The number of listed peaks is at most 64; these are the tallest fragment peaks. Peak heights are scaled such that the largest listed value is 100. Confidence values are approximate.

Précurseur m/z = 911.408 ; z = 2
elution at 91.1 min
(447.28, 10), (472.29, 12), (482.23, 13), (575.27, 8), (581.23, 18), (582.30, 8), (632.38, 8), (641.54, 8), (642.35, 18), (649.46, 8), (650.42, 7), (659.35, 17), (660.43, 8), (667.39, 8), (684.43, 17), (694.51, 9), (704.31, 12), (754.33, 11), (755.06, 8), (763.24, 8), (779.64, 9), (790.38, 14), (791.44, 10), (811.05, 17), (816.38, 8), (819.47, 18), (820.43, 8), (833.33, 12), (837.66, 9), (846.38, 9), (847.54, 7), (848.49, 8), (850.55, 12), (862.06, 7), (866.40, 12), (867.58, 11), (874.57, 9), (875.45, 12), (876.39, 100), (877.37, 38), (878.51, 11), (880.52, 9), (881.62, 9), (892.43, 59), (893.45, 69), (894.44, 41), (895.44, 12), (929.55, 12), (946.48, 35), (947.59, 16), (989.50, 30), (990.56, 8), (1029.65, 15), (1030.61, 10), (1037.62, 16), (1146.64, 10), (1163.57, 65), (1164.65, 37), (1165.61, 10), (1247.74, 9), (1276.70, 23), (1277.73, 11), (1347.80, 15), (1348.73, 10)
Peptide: SNLC(+57.02)ALC(+71.04)IGDEQGENK
Estimated probability: 0.90
Mods: carbamidomethylation on C4 and propionamide on C7 | Molecular formula: C72H120N22O29S2 | Explained intensity: 51% | From protein: Lactotransferrin (LTF, P02788) | Position in protein: 520-535 | Observed mass: 1820.801 Da
Interpreted peaks: y(4) (447.28), y(5) (575.27), y(6) (704.31), y(7) (819.47), y(8) (876.39), y(9) (989.50), y(10) (1163.57), y(11) (1276.70), y(12) (1347.80), y(13) 2+ (754.33), y(14) 2+ (811.05), b(6) (659.35), b(7) (833.33), b(8) (946.48), b(6)-H2O (641.54), b(6)-NH3 (642.35), b(7)-NH3 (816.38), b(8)-NH3 (929.55), b(6) 13C (660.43), y(7) 13C (820.43), y(8) 13C (877.37), b(8) 13C (947.59), y(9) 13C (990.56), y(10) 13C (1164.65), y(11) 13C (1277.73), y(12) 13C (1348.73)

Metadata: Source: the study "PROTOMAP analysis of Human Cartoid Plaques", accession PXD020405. The sample was obtained from Homo sapiens. The sample: material: carotid atherosclerotic plaque tissue; clinical group: carotid atherosclerosis; method: SDS-PAGE in-gel tryptic digest, label-free LC-MS/MS; fraction: gel band 6. Enzyme used for proteolysis: trypsin. The experiment used CID for fragmentation. Fragment m/z values are accurate only to about 0.5.